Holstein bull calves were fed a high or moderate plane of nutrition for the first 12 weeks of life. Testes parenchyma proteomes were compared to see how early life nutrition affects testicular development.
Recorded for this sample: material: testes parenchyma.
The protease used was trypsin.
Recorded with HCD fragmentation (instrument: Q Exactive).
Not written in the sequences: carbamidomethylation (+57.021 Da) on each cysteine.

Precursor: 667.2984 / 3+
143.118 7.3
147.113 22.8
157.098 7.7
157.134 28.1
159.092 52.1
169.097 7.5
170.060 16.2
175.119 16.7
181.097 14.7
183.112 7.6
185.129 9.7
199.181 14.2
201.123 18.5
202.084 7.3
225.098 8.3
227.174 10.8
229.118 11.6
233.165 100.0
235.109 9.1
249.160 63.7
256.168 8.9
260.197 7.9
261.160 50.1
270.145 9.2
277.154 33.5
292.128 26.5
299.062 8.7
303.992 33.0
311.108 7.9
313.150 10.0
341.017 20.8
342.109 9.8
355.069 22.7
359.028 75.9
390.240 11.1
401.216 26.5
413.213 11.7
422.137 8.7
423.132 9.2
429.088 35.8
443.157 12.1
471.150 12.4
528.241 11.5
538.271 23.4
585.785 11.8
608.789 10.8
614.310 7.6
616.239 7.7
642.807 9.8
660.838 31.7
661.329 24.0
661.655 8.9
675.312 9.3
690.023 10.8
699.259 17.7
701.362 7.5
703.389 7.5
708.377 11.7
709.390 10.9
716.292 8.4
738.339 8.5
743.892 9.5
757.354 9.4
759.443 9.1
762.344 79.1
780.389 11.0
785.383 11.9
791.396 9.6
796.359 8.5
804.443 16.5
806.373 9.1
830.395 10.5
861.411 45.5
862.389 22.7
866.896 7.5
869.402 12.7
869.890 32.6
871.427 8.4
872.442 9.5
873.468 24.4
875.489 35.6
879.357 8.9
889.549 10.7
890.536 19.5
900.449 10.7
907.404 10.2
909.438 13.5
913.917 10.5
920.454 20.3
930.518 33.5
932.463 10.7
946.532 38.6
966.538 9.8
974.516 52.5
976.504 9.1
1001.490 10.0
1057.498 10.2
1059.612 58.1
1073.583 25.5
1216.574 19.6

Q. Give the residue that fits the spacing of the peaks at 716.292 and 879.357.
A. Gap: 163.065 | Match: tyrosine (Y) | Residue mass: 163.063

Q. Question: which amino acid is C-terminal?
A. K (lysine).

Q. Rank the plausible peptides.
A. WGDEVEYM(+15.99)LVSFDHEK 0.99

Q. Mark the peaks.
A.
  147.11 y(1)
  159.09 W immonium
  413.21 y(3)
  528.24 y(4)
  642.81 y(10) 2+
  675.31 y(5)
  716.29 b(6)
  762.34 y(6)
  861.41 y(7)
  869.89 y(14)-H2O 2+
  879.36 b(7)
  907.40 y(15) 2+

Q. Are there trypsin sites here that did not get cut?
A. No missed sites.